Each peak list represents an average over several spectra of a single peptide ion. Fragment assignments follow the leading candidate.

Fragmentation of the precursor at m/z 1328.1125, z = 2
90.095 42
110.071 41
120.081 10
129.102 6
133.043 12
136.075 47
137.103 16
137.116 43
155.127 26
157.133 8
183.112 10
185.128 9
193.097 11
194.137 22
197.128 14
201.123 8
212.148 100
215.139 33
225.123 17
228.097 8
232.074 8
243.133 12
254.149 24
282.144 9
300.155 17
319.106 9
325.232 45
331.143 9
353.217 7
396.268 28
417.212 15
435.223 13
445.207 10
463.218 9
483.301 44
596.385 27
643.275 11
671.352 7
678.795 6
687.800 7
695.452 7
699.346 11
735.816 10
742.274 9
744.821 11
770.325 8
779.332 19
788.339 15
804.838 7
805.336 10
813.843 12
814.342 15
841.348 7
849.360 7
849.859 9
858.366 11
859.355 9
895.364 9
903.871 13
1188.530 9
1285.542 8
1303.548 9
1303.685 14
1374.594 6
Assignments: 243.133 -> b2, 300.155 -> b3, 463.218 -> b4, 699.346 -> b6, 129.102 -> y1-H2O, 225.123 -> b2-H2O, 282.144 -> b3-H2O, 445.207 -> b4-H2O, 215.139 -> a2, 435.223 -> a4, 671.352 -> a6, 319.106 -> S[Carbamidomethyl]CA internal, 110.071 -> H immonium, 120.081 -> F immonium, 136.075 -> Y immonium
Peptide: EIGYVHSD[Carbamidomethyl]M[Carbamidomethyl]GFDANS[Carbamidomethyl]CAVLSAIGK (confidence 0.20) or EIGYVHSDM[Carbamidomethyl]GFD[Carbamidomethyl]ANS[Carbamidomethyl]CAVLSAIGK (confidence 0.20) or EIGYVH[Carbamidomethyl]SDM[Carbamidomethyl]GFDANS[Carbamidomethyl]CAVLSAIGK (confidence 0.15)

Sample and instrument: The sample under study is from Escherichia coli. MS/MS fragmentation: HCD.